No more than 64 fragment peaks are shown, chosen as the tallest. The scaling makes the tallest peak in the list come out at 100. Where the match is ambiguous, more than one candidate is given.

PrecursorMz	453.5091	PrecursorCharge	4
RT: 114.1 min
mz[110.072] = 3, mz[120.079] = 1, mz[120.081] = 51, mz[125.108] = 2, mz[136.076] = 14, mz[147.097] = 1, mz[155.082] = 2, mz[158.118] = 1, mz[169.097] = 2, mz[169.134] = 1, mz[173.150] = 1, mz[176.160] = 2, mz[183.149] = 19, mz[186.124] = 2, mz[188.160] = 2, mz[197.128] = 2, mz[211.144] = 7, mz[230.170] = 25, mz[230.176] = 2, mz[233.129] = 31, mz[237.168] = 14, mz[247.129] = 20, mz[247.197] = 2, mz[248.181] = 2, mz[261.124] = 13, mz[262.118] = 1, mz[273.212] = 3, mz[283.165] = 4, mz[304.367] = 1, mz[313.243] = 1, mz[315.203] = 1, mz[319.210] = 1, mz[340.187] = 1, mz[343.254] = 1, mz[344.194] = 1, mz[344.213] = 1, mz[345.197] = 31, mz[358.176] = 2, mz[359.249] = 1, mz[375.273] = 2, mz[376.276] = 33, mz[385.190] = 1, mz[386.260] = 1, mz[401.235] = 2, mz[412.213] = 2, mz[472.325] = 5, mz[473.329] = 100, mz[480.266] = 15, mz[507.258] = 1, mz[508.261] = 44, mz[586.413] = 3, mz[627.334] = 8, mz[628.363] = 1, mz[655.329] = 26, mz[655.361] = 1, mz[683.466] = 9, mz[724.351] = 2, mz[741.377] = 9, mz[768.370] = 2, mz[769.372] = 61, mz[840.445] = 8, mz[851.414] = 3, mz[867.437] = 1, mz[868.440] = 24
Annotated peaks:
| m/z | ion |
|---|---|
| 120.08 | immonium F |
| 136.08 | immonium Y |
| 169.13 | int(VP-CO) |
| 183.15 | int(PL-CO) |
| 197.13 | int(VP) |
| 211.14 | int(PL) |
| 230.17 | cleaved tag |
| 233.13 | int(PY-CO) |
| 237.17 | y2++ |
| 261.12 | int(PY) |
| 262.12 | int(FN) |
| 345.20 | b1 |
| 358.18 | int(PYP) |
| 359.25 | y1-NH3 |
| 376.28 | y1 |
| 473.33 | y2 |
| 480.27 | a2 |
| 508.26 | b2 |
| 586.41 | y3 |
| 627.33 | a3 |
| 655.33 | b3 |
| 683.47 | y4 |
| 741.38 | a4 |
| 769.37 | b4 |
| 840.45 | a5 |
| 851.41 | b5-NH3 |
| 868.44 | b5 |
Peptide: (+229.16)-DYFNVPYPLPK(+229.16) (99%)
Formula: C83[13C]8H133N15[15N]2O21
Monoisotopic mass: 1810.0071 Da
Precursor error: +0.1 ppm
Matched intensity: 87%
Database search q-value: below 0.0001
Order taken from the database: P6-Y7

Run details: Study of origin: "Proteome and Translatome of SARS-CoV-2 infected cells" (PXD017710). Sampled organism(s): Homo sapiens. Experimental condition: run type: fraction series; material: cells; fraction: 6. Proteins were subjected to digestion with trypsin. Mass spectrometer: Q Exactive HF. Fragmentation method: HCD.